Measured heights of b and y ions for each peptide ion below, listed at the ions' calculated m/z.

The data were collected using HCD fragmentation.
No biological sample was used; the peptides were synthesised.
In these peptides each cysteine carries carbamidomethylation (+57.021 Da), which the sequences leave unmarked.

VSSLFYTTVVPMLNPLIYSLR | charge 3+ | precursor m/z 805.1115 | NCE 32
#1 175.119 : 11 [y1]
#2 187.108 : 8 [b2]
#3 274.140 : 2 [b3]
#4 288.203 : 2 [y2]
#5 375.235 : 7 [y3]
#6 387.224 : 2 [b4]
#7 431.263 : 22 [y7++]
#8 534.292 : 5 [b5]
#9 538.298 : 37 [y4]
#10 651.382 : 48 [y5]
#11 658.873 : 11 [y11++]
#12 697.356 : 4 [b6]
#13 764.466 : 19 [y6]
#14 861.519 : 100 [y7]
#15 975.562 : 39 [y8]
#16 998.519 : 2 [b9]
#17 1088.646 : 17 [y9]
#18 1219.687 : 4 [y10]
#19 1316.740 : 29 [y11]
#20 1415.808 : 3 [y12]

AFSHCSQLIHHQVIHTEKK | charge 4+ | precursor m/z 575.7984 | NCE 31
#1 147.113 : 42 [y1]
#2 219.113 : 41 [b2]
#3 275.208 : 32 [y2]
#4 306.145 : 9 [b3]
#5 321.682 : 9 [y5++]
#6 409.666 : 10 [b7++]
#7 419.567 : 11 [y10+++]
#8 466.208 : 9 [b8++]
#9 482.895 : 11 [b12+++]
#10 505.298 : 25 [y4]
#11 515.917 : 16 [b13+++]
#12 560.317 : 46 [y9++]
#13 591.280 : 22 [b10++]
#14 599.298 : 10 [b15+++]
#15 619.997 : 25 [y15+++]
#16 628.847 : 65 [y10++]
#17 642.357 : 40 [y5]
#18 665.683 : 32 [y16+++]
#19 675.995 : 21 [b17+++]
#20 694.694 : 100 [y17+++]
#21 718.694 : 40 [b18+++]
#22 723.838 : 42 [b12++]
#23 773.373 : 49 [b13++]
#24 818.325 : 24 [b7]
#25 829.915 : 20 [b14++]
#26 929.491 : 19 [y15++]
#27 931.409 : 22 [b8]
#28 1044.493 : 13 [b9]

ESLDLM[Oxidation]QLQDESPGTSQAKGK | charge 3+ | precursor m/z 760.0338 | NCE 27
#1 204.134 : 13 [y2]
#2 217.082 : 22 [b2]
#3 403.266 : 10 [y4]
#4 437.243 : 79 [y9++]
#5 445.193 : 10 [b4]
#6 480.759 : 27 [y10++]
#7 602.794 : 33 [y12++]
#8 666.823 : 35 [y13++]
#9 723.365 : 48 [y14++]
#10 776.426 : 10 [y8]
#11 787.394 : 63 [y15++]
#12 860.912 : 100 [y16++]
#13 873.479 : 62 [y9]
#14 917.454 : 62 [y17++]
#15 960.511 : 25 [y10]
#16 974.968 : 80 [y18++]
#17 1031.510 : 29 [y19++]
#18 1332.639 : 11 [y13]

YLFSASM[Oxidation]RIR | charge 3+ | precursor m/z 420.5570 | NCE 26
#1 175.119 : 3 [y1]
#2 277.155 : 8 [b2]
#3 288.203 : 1 [y2]
#4 339.689 : 1 [y5++]
#5 375.208 : 2 [y6++]
#6 418.724 : 15 [y7++]
#7 492.258 : 100 [y8++]
#8 548.800 : 27 [y9++]
#9 669.324 : 2 [b6]

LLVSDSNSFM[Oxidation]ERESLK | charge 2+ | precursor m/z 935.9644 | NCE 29
#1 147.113 : 32 [y1]
#2 227.175 : 100 [b2]
#3 260.197 : 16 [y2]
#4 326.244 : 16 [b3]
#5 347.229 : 23 [y3]
#6 672.317 : 26 [y11++]
#7 773.346 : 46 [y13++]
#8 822.880 : 75 [y14++]
#9 879.422 : 20 [y15++]
#10 1142.551 : 30 [y9]
#11 1343.626 : 43 [y11]
#12 1524.700 : 17 [b13]
#13 1545.685 : 39 [y13]